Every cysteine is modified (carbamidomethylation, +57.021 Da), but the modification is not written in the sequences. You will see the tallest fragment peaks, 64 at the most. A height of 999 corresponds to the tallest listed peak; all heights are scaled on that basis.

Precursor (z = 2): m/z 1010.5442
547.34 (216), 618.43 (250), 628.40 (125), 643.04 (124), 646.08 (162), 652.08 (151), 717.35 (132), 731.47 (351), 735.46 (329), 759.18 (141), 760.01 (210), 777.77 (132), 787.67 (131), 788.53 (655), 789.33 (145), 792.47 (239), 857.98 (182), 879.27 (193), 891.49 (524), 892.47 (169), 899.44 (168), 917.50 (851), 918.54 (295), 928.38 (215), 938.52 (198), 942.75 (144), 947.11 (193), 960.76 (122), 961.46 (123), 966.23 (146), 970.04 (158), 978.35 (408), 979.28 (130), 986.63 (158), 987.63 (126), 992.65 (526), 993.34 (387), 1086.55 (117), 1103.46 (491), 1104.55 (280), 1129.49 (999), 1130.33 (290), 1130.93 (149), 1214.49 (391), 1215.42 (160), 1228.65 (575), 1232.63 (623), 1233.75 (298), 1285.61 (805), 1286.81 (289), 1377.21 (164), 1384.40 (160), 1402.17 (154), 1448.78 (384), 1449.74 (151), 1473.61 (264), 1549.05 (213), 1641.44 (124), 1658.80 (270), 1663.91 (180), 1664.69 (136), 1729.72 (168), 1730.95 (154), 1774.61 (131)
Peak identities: 547.34: y6; 618.43: y7 +A; 731.47: y8 +L; 788.53: y9 +G; 917.50: y10 +E; 1129.49: y12 +LV; 1228.65: y13 +V; 1285.61: y14 +G; 1448.78: y15 +Y; 1663.91: y18 +GGT; 735.46: b7; 792.47: b8 +G; 891.49: b9 +V; 1103.46: b11 +LV; 1232.63: b12 +E; 1658.80: b17; 899.44: y10-H2O; 717.35: b7-H2O; 986.63: b10-H2O; 1086.55: b11-NH3; 789.33: y9 iso1; 892.47: b9 iso1; 918.54: y10 iso1; 987.63: b10-H2O iso1; 1104.55: b11 iso1; 1130.33: y12 iso1; 1233.75: b12 iso1; 1286.81: y14 iso1; 1449.74: y15 iso1
Assignment: VKEGGTYGVLVEGLANAAGSK
Confidence in the match: high
Intensity explained: 61%
Cleavages seen: 11 of 20
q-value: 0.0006
Species: Trypanosoma brucei
Neutral mass: 2019.074 Da
Residues whose order the peaks leave open: V1-E3, G4-T6, L10-V11, N16-A17, A18-K21

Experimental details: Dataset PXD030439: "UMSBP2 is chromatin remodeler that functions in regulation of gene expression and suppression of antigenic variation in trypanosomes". The origin of the sample is Trypanosoma brucei. The sample: material: cell lysate; treatment: affinity pull-down with TbUMSBP2 bait; extract: high-salt eluate, SDS-PAGE gel band, tryptic digest. The protein sample was treated with trypsin for digestion. Acquired on LTQ Orbitrap with CID. Fragment tolerance: 0.5 m/z.